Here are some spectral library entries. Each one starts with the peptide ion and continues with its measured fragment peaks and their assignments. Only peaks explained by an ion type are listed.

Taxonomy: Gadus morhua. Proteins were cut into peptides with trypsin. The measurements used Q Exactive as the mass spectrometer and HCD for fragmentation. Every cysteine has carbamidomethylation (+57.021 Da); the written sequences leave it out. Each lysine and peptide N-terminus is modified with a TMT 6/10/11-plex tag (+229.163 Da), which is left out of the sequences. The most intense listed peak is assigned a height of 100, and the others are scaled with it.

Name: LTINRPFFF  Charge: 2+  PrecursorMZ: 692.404
120.081	51	immonium F
230.170	100	whole tag
313.154	14	y_2
315.259	18	a_1
343.254	26	b_1
414.268	15	b_5 2+
444.302	28	b_2
454.281	12	b_6-NH3 2+
536.329	7	b_7 2+
557.276	9	y_4
557.386	25	b_3
609.862	7	b_8 2+
671.429	11	b_4
810.503	44	b_5-NH3
827.421	7	y_6
1041.551	27	y_8
1054.625	11	b_7-NH3
Reliability: very strong, 99%